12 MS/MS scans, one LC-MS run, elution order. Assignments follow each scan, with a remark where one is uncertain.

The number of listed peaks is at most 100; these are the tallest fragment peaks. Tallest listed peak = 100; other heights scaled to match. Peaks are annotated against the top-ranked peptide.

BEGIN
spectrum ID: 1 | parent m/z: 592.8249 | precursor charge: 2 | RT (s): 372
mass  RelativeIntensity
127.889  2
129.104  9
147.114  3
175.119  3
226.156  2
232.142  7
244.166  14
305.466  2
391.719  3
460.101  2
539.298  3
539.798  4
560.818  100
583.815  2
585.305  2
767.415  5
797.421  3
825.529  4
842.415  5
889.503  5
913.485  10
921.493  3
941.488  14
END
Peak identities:
147.11 y1
244.17 y2
842.42 b8
941.49 b9
129.10 y1-H2O
226.16 y2-H2O
391.72 y8-H2O++
913.49 a9
583.82 p-H2O++
Best candidate: LRDGSQNAVPK
Match probability: 85%

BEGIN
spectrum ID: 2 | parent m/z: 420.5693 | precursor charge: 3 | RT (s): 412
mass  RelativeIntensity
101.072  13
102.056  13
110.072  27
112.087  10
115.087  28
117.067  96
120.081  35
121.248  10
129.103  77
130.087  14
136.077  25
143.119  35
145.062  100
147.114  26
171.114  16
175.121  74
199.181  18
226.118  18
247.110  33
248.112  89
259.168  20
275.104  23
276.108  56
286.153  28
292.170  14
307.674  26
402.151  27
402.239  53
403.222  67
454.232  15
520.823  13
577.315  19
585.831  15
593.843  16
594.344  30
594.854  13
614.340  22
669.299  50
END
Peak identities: no ion series assigned
Best candidate: no peptide assigned

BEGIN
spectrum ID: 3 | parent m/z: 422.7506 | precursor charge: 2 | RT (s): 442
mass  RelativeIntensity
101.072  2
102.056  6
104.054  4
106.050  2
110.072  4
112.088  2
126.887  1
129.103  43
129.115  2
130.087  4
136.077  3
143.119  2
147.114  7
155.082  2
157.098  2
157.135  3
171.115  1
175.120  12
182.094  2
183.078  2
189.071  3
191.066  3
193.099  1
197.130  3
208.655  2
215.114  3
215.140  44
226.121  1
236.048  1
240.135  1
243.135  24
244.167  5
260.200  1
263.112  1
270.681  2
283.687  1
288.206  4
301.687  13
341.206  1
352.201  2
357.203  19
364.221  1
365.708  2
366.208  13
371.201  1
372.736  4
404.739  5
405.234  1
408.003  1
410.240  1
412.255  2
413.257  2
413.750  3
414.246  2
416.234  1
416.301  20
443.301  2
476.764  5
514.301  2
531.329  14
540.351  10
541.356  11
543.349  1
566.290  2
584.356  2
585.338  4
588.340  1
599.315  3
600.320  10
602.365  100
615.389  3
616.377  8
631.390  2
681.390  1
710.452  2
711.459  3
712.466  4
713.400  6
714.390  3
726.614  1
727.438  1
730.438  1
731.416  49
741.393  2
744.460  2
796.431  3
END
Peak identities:
175.12 y1
288.21 y2
416.30 y3
531.33 y4
602.37 y5
301.69 y5++
731.42 y6
366.21 y6++
243.14 b2
514.30 y4-NH3
584.36 y5-H2O
585.34 y5-NH3
713.40 y6-H2O
357.20 y6-H2O++
215.14 a2
413.75 p-H2O++
102.06 E immonium
112.09 R-NH3 immonium
129.12 R immonium
Best candidate: LEADKIR
Match probability: 95%

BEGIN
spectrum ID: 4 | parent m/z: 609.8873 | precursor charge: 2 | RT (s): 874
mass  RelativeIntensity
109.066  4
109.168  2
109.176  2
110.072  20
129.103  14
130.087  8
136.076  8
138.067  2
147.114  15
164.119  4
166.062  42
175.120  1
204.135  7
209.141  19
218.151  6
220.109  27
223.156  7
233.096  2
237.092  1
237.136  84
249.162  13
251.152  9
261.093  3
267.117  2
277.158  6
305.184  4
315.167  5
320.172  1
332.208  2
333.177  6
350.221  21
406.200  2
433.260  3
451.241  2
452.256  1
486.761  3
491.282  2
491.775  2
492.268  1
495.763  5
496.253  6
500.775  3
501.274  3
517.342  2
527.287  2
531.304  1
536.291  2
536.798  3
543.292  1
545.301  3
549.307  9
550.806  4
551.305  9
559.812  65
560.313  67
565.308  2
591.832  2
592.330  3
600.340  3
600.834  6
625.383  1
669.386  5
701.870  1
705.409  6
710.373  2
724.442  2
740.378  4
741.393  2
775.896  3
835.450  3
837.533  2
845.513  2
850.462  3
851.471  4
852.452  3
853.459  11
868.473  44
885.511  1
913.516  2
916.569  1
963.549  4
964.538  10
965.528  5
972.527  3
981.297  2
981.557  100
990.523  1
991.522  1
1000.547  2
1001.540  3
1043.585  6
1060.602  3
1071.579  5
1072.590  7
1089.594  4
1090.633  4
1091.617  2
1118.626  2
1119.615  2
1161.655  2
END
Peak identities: no ion series assigned
Best candidate: unassigned
Seems to contain ions of: VHLYRPFSAK (2+), giving y1 147.11, y2 218.15, b2 237.14, y3 305.18, b3 350.22, y5 549.31, b5 669.39, y6 705.41, y7 868.47, y8 981.56, b9 1071.58

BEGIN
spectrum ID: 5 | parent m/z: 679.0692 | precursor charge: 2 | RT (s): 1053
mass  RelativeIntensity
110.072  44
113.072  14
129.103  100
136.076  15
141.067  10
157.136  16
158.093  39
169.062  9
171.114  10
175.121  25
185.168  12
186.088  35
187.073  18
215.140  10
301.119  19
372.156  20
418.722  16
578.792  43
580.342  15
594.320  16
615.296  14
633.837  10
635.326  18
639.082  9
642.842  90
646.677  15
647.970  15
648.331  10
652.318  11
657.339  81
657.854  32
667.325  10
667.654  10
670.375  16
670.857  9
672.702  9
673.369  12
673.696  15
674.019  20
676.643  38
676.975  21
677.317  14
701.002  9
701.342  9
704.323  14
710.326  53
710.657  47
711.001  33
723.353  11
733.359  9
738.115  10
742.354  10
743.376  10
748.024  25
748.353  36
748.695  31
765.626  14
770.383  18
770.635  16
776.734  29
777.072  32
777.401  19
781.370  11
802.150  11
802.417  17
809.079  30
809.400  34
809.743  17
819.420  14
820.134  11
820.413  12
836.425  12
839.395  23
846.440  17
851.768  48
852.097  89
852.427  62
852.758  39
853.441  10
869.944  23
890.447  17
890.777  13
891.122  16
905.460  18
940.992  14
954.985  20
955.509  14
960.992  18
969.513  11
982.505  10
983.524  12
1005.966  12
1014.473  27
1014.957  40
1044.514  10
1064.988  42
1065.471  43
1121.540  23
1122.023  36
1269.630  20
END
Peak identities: no ion series assigned
Best candidate: unknown

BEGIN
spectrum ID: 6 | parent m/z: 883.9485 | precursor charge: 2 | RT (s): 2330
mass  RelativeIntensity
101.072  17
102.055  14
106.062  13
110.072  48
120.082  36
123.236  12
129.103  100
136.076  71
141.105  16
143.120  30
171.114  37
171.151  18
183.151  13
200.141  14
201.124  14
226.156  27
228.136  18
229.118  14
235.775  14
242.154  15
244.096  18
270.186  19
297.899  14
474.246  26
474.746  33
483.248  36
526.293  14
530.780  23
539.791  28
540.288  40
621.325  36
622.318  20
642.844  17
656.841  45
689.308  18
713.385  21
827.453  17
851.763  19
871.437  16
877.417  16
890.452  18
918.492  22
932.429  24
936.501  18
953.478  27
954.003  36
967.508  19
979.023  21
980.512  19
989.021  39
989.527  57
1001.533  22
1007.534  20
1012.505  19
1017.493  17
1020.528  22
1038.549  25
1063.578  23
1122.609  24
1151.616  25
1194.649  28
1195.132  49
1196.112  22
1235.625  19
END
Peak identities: no ion series assigned
Best candidate: unknown

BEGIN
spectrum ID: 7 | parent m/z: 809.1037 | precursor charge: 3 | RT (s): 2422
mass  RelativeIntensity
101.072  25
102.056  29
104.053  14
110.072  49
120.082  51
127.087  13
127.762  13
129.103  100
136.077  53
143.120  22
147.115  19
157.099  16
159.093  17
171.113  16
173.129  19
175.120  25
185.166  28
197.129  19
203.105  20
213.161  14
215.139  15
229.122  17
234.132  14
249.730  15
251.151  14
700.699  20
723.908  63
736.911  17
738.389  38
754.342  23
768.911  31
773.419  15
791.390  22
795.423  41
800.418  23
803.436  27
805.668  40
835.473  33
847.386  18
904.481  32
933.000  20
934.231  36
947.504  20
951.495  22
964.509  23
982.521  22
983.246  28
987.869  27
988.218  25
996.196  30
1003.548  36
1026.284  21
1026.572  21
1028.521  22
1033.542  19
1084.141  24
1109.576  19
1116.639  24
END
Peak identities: no ion series assigned
Best candidate: unassigned

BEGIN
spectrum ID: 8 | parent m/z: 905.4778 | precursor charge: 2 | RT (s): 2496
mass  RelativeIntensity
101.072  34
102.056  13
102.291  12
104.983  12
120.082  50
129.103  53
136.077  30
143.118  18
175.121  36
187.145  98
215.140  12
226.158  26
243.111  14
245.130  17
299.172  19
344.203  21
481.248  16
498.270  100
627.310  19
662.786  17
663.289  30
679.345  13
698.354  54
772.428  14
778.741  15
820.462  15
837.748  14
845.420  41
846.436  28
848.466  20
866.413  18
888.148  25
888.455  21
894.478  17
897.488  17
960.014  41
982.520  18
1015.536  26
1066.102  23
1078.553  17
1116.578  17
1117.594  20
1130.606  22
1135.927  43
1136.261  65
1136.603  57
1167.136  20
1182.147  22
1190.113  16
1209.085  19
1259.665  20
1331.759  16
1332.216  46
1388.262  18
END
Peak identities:
175.12 y1
226.16 b2
498.27 b5
820.46 b8
481.25 b5-NH3
101.07 Q immonium
136.08 Y immonium
Best candidate: KPGQSPKPLMYSASYR
Match probability: 35%
Other contenders: MITDSGGAGKYRGGLGIR selected as M+1, probability 5%

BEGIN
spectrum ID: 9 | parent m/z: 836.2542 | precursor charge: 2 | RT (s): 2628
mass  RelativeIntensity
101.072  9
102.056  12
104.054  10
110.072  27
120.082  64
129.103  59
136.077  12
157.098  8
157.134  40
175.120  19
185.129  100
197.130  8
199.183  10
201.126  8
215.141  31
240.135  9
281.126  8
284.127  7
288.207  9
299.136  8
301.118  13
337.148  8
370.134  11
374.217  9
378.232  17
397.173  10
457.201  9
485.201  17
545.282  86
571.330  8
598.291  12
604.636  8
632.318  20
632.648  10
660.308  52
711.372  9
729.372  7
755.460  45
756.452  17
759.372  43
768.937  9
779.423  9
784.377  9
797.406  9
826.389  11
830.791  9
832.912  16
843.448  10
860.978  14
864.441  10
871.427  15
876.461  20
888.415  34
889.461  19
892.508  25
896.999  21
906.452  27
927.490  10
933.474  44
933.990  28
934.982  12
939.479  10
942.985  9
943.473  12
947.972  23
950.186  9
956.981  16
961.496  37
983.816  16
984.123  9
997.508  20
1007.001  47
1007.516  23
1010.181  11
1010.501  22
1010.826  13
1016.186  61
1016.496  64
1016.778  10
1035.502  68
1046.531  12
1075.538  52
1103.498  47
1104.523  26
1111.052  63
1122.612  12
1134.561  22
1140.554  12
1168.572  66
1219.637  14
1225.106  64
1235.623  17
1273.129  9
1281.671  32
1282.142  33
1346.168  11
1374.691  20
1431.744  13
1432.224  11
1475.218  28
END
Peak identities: no ion series assigned
Best candidate: no peptide assigned
Seems to contain ions of: IAIPSNGELLDAHFGRAQAFTVFEVDGNQAR (4+), giving y1 175.12, b2 185.13, y3 374.22, y5 545.28, y6 660.31, y7 759.37, y8 888.42, y10 1134.56

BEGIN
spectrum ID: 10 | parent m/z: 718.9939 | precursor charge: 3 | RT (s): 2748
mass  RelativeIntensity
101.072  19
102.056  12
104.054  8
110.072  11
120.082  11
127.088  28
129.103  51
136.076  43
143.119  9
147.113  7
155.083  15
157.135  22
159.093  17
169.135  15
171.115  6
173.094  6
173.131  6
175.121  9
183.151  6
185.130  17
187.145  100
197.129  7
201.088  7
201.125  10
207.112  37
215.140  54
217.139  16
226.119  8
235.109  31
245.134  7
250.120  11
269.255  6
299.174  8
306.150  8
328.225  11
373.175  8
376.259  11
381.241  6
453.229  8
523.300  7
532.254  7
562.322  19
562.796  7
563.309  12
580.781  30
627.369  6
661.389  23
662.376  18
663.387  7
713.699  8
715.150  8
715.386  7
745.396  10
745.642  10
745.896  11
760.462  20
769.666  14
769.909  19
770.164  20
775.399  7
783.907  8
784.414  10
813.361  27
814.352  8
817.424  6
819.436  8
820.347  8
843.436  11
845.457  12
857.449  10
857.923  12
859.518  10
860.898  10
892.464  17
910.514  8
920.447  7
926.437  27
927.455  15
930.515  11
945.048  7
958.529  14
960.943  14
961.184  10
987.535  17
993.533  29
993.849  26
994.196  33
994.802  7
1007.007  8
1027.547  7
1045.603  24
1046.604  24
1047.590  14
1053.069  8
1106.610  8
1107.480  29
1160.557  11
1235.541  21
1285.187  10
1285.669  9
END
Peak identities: no ion series assigned
Best candidate: unidentified
Seems to contain ions of: TILMGPPGAGKGTQAAVLVDRFHIPHISTGDMFR (5+), giving y1 175.12, b2 215.14, b3 328.23, y3 453.23, y7 813.36, y8 926.44, y10 1160.56

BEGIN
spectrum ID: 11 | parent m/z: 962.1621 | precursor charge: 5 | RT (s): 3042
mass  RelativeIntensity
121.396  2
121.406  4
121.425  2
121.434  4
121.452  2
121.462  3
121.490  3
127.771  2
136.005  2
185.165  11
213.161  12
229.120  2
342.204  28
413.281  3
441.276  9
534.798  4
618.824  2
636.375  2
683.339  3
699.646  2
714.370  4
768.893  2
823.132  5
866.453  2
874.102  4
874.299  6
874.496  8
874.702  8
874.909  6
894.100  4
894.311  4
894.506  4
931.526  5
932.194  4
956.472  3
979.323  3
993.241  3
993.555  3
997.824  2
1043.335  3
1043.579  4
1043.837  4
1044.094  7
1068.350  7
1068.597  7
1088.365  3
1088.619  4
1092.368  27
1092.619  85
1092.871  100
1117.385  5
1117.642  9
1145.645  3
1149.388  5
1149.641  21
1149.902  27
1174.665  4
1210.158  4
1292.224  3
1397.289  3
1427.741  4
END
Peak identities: no ion series assigned
Best candidate: unknown

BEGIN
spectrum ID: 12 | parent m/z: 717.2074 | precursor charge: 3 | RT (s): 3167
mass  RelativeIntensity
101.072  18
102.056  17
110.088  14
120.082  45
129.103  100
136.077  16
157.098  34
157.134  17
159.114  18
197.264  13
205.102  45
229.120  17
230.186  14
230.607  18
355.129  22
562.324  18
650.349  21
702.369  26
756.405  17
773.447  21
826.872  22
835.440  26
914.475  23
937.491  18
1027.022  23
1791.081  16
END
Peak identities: no ion series assigned
Best candidate: not identified

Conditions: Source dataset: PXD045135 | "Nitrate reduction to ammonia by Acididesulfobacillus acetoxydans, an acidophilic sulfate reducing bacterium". The biological material was derived from Acididesulfobacillus acetoxydans. Sample details: strain: DSM 29876; material: cells; medium: anoxic basal medium with glycerol and yeast extract; time: mid-exponential phase; treatment: sulfate as electron acceptor (20 mM sulfate). The sample was digested using trypsin. Acquisition details: instrument Orbitrap Exploris 480, fragmentation HCD.